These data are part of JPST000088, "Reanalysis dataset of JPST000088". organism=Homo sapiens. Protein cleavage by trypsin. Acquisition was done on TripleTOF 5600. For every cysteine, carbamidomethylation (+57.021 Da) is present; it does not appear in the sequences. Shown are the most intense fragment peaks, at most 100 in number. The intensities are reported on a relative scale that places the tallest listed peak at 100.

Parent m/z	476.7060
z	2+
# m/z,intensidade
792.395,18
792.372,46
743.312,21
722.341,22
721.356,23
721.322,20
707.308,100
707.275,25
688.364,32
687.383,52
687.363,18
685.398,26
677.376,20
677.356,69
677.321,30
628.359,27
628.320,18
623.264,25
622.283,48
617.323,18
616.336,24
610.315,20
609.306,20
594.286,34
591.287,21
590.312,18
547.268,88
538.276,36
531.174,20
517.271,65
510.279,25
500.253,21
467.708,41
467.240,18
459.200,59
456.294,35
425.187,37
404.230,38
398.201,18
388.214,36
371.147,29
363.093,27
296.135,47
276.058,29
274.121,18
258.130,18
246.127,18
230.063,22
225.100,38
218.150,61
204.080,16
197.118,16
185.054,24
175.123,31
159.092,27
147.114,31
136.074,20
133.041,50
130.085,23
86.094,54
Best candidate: CDSWWAK
Assignment confidence: 99%
Formula: C43H57N11O12S | Explained intensity: 18% | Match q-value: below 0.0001 | Source protein: DNA-dependent protein kinase catalytic subunit (PRKDC, P78527) | Position in protein: 1629-1635 | Species: Homo sapiens | Precursor neutral mass: 951.397 Da
Peak annotations: 130.085 is y1-NH3, 133.041 is a1, 147.114 is y1, 159.092 is immonium W, 218.150 is y2, 363.093 is b3, 404.230 is y3, 531.174 is b4-H2O, 590.312 is y4, 792.372 is y6